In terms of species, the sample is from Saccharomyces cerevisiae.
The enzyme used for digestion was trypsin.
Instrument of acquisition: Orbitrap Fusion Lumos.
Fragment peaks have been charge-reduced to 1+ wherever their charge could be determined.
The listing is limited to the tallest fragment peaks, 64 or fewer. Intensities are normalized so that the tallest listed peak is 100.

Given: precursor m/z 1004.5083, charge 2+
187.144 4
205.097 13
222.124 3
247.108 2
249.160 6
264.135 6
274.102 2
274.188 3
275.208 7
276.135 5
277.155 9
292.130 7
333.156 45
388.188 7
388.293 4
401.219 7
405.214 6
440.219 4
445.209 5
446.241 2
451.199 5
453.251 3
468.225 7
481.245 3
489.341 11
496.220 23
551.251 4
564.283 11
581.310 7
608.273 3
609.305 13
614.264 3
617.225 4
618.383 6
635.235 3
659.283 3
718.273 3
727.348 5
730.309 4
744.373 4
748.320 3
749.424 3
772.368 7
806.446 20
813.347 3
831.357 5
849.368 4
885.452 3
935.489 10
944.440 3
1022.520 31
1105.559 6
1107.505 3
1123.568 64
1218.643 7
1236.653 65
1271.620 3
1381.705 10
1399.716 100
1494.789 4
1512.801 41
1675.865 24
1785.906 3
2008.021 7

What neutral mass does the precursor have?
With 1.00728 as the proton mass, (m/z − 1.00728) × 2 = 2007.002 Da.

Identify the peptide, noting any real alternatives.
GFQYLYLTSEGMETLKK, probability 0.99

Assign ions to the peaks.
205.10 is b2, 249.16 is int. YL-CO, 264.14 is int. QY-CO, 274.10 is int. SEG, 275.21 is y2, 276.14 is int. FQ, 277.16 is int. YL, 292.13 is int. QY, 333.16 is b3, 388.29 is y3, 405.21 is int. QYL, 440.22 is int. YLY, 468.23 is a4, 489.34 is y4, 496.22 is b4, 581.31 is a5, 609.31 is b5, 618.38 is y5, 744.37 is a6, 749.42 is y6, 772.37 is b6, 806.45 is y7, 885.45 is b7, 935.49 is y8, 1022.52 is y9, 1105.56 is y10-H2O, 1123.57 is y10, 1218.64 is y11-H2O, 1236.65 is y11, 1381.71 is y12-H2O, 1399.72 is y12, 1494.79 is y13-H2O, 1512.80 is y13, 1675.87 is y14, 1785.91 is y15-H2O, 2008.02 is precursor

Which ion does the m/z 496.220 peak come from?
That's b4 at m/z 496.220, in other words the first 4 residues (GFQY), charge 1+.

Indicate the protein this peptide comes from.
Acetyl-CoA carboxylase (ACC1, Q00955), residues 1652 to 1668.